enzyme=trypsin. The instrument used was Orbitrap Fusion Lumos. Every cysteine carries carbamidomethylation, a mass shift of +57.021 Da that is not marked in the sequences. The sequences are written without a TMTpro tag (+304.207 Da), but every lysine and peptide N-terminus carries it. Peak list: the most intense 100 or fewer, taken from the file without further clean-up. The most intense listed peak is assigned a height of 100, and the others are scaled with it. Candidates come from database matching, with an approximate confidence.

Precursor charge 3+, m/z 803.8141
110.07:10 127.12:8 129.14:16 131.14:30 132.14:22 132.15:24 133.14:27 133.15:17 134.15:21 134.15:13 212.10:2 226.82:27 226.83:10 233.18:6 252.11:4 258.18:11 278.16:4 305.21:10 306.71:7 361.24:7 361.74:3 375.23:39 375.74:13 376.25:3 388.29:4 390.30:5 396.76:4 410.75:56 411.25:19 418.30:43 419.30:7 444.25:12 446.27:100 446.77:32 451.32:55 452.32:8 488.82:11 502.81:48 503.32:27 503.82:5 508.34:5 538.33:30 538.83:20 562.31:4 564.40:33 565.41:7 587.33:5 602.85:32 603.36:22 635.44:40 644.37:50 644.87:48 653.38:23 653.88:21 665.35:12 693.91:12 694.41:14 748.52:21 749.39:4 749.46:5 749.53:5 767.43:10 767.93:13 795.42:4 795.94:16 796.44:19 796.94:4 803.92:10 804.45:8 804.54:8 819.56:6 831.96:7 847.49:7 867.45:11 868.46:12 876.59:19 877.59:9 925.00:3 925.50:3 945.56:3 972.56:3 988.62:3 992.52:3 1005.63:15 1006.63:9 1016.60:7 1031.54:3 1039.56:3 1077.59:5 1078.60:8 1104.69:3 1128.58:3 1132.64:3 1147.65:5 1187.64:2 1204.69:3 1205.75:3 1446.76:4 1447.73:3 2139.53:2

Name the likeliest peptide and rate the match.
IPPHAALAETVEGAIAIK 0.99

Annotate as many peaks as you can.
110.07 Imm-H, 127.12 reporter, 129.14 reporter, 131.14 reporter, 132.14 reporter, 132.15 reporter, 133.14 reporter, 133.15 reporter, 134.15 reporter, 134.15 reporter, 305.21 cleaved tag, 375.23 b4^2+, 375.74 b4^2+ iso1, 390.30 a1, 410.75 b5^2+, 411.25 b5^2+ iso1, 418.30 b1, 419.30 b1 iso1, 446.27 b6^2+, 446.77 b6^2+ iso1, 451.32 y1, 452.32 y1 iso1, 502.81 b7^2+, 503.32 b7^2+ iso1, 503.82 b7^2+ iso2, 538.33 b8^2+, 538.83 b8^2+ iso1, 564.40 y2, 565.41 y2 iso1, 587.33 PPHAAL internal, 602.85 b9^2+, 603.36 b9^2+ iso1, 635.44 y3, 644.37 b10-18^2+, 644.87 b10-18^2+ iso1, 653.38 b10^2+, 653.88 b10^2+ iso1, 693.91 b11-18^2+, 694.41 y11-18^2+, 748.52 y4, 749.46 b4, 767.43 b12^2+, 767.93 b12^2+ iso1, 795.94 b13^2+, 796.44 b13^2+ iso1, 796.94 b13^2+ iso2, 819.56 y5, 876.59 y6, 877.59 y6 iso1, 1005.63 y7, 1006.63 y7 iso1, 1104.69 y8, 1204.69 b9, 1205.75 y9

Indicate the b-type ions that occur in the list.
b1, b4, b5, b6, b7, b8, b9, b10, b12 and b13.

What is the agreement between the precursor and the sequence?
Error -3.5 ppm vs. calculated m/z 803.8169.

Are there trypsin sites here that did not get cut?
No.

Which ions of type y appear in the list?
y1, y2, y3, y4, y5, y6, y7, y8 and y9.